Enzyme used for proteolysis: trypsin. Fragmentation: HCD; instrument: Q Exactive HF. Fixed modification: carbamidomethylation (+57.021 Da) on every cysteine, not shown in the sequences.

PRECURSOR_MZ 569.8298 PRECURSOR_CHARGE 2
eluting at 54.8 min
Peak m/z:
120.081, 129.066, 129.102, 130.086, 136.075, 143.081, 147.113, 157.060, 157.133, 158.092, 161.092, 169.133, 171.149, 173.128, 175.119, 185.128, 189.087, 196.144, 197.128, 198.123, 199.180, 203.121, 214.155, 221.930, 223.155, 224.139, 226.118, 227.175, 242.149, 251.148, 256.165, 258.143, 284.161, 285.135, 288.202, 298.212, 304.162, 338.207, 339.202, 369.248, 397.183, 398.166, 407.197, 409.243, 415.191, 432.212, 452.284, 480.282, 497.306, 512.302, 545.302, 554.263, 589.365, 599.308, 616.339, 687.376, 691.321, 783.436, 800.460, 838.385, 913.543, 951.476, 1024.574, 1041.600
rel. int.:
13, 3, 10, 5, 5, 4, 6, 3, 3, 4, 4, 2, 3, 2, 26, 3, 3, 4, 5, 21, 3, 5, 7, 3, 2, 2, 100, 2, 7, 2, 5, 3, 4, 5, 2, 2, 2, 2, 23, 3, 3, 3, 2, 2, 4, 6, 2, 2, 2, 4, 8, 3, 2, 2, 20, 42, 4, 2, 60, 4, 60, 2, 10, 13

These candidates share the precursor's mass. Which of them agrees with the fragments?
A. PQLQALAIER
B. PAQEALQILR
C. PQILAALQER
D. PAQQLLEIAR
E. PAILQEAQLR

The answer is C, PQILAALQER. For the b and y ions, the match counts are 7 for A, 3 for B, 11 for C, 2 for D and 4 for E.

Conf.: 0.99
Matched peaks: y1 (175.119), y2 (304.162), y4 (545.302), y5 (616.339), y6 (687.376), y7 (800.460), y8 (913.543), y9 (1041.600), b2 (226.118), b3 (339.202), b4 (452.284), y1-NH3 (158.092), y3-NH3 (415.191), y5-NH3 (599.308), y7-NH3 (783.436), y9-NH3 (1024.574), y9-H2O++ (512.302), a2 (198.123), internal-AA (143.081), internal-LA-CO (157.133), internal-LA (185.128), internal-IL-CO (199.180), internal-QI-CO (214.155), internal-IL (227.175), internal-QI (242.149), internal-LAA (256.165), internal-ILA (298.212), internal-ILAA (369.248)